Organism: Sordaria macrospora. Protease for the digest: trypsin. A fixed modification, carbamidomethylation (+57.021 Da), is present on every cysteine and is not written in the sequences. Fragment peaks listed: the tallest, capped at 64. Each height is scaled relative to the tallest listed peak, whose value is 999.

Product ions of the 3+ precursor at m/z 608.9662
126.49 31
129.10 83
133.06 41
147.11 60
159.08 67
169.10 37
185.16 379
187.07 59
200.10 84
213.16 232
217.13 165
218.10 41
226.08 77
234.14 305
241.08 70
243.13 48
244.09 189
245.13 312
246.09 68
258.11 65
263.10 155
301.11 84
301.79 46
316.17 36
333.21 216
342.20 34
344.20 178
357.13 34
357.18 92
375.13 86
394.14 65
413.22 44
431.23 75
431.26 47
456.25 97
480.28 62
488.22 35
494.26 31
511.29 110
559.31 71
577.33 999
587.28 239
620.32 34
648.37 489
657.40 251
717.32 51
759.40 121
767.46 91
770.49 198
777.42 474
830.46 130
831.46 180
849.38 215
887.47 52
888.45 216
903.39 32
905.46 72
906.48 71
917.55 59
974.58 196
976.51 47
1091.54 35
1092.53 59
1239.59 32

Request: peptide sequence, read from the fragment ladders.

Converting the precursor at m/z 608.9662 (3+) to neutral mass gives 1823.877 Da.

y series, C-terminal residue first, counted from water plus a proton (19.018):
y1 147.11: +128.09 = K
y2 234.14: +87.03 = S
y3 333.21: +99.07 = V
y4 480.28: +147.07 = F
y5 577.33: +97.05 = P
y6 648.37: +71.04 = A
y7 777.42: +129.05 = E
y8 905.46: +128.04 = Q
y9 976.51: +71.05 = A
y10 1091.54: +115.03 = D
The gap from the last y ion to the whole peptide (MH+) is 733.34, which corresponds to an unread stretch

The b series is read from the N-terminus and starts from a proton (1.007):
b2 213.16: +212.15 = perhaps L/I + V (order unknown)
b3 342.20: +129.04 = E
b4 456.25: +114.05 = N
b5 587.28: +131.03 = M
b7 849.38: +262.10 = perhaps D + F, or M + M (order unknown)

From b 587.28, y 1091.54 and the neutral mass: 147.07 = F

Result: <gap 212.15>ENMFDAQEAPFVSK, incomplete where a mass is shown.

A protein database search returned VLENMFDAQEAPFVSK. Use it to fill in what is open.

VL accounts for the 212.15 gap (calc. 212.152).
The peptide's calculated mass is 1823.876 Da.

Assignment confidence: confident
Fragment annotation: 129.10: y1-H2O, 147.11: y1, 159.08: int DA-CO, 169.10: int AP, 185.16: a2, 187.07: int DA, 200.10: int AQ, 213.16: b2, 217.13: int PF-CO, 218.10: int NM-CO, 234.14: y2, 243.13: int LE, 245.13: int PF, 246.09: int NM, 258.11: int QE, 263.10: int FD, 316.17: int APF, 333.21: y3, 342.20: b3, 344.20: int PFV, 357.18: int LEN, 375.13: int ENM, 394.14: int MFD, 431.23: int PFVS, 456.25: b4, 480.28: y4, 488.22: int LENM, 577.33: y5, 587.28: b5, 648.37: y6, 717.32: b6-NH3, 759.40: y7-H2O, 777.42: y7, 849.38: b7, 887.47: y8-H2O, 888.45: y8-NH3, 903.39: b8-NH3, 905.46: y8, 976.51: y9, 1091.54: y10
Probable second peptide in the scan: DQGFLGVINVR, 2+, precursor 609.34. Ions: 244.09: b2, 301.11: b3, 657.40: y6, 770.49: y7, 917.55: y8, 974.58: y9